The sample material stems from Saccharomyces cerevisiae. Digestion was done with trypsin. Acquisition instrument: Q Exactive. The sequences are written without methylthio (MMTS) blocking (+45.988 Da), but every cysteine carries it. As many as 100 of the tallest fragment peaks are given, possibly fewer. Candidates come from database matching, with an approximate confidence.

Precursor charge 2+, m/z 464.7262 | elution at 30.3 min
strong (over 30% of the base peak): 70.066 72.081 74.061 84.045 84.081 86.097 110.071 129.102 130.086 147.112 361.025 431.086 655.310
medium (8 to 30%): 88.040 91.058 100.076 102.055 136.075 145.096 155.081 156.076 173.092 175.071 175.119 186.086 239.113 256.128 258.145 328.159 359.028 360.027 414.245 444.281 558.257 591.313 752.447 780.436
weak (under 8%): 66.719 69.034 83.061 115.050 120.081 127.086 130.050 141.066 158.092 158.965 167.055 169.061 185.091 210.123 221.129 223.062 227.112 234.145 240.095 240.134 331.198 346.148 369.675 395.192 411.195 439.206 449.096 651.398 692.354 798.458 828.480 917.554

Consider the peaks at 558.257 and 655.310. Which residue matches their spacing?
Observed difference: 97.053. Matching residue: proline (P). Residue mass: 97.053.

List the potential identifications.
ATTPYM[Oxidation]TK [secure, 99%]

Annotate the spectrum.
ion	m/z
y1	147.11
y3	395.19
y4	558.26
y5	655.31
y5++	328.16
b2	173.09
y1-H2O	129.10
y1-NH3	130.09
y3-CH4SO	331.20
y5-CH4SO	591.31
y6-H2O++	369.68
b2-H2O	155.08
b3-H2O	256.13
a2	145.10
P immonium	70.07
T immonium	74.06
K-NH3 immonium	84.08
Y immonium	136.08

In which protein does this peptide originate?
DNA-directed RNA polymerases I, II, and III subunit RPABC2 (RPO26, P20435), residues 80 to 87.